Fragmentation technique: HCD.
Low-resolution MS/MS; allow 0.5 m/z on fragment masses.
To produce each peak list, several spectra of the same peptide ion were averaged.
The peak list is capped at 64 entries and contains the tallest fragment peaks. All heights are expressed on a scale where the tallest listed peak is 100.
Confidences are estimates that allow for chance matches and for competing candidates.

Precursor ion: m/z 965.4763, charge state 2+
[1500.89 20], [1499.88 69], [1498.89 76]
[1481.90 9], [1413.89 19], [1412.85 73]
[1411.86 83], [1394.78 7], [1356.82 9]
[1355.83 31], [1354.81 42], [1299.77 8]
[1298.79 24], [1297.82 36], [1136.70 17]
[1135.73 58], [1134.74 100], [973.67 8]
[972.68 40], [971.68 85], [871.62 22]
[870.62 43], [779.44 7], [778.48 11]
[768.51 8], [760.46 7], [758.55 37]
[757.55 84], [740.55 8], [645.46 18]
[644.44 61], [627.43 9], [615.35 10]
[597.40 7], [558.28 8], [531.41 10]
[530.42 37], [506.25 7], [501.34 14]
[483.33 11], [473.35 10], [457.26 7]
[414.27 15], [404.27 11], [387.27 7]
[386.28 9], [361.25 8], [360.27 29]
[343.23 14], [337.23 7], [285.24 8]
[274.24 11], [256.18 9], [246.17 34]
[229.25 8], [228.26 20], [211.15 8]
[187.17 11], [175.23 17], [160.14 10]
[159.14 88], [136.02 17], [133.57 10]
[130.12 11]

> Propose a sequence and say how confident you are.
TGSWSGGYYTILNGINAR (confident)

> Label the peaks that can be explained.
1134.74: y10, 971.68: y9, 757.55: y7, 1411.86: y13, 1498.89: y14, 1412.85: y13 13C, 1499.88: y14 13C, 644.44: y6, 1135.73: y10 13C, 870.62: y8, 1354.81: y12, 972.68: y9 13C, 530.42: y5, 758.55: y7 13C, 1297.82: y11, 246.17: b3 or y2, 1355.83: y12 13C, 360.27: y3, 1298.79: y11 13C, 871.62: y8 13C, 228.26: y2-H2O or b3-H2O, 645.46: y6 13C, 175.23: y1, 414.27: b4-H2O, 501.34: b5-H2O, 343.23: y3-NH3, 404.27: a4, 778.48: b8-H2O, 531.41: y5 13C, 473.35: y4, 615.35: b7-H2O, 627.43: y6-NH3, 1481.90: y14-NH3, 740.55: y7-NH3, 361.25: y3 13C, 558.28: b6-H2O, 768.51: a8, 1394.78: y13-NH3

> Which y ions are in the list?
y1, y3, y4, y5, y6, y7, y8, y9, y10, y11, y12, y13 and y14.

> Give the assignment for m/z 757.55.
The ion at m/z 757.55 is y7, corresponding to the last 7 residues (LNGINAR), charge 1+.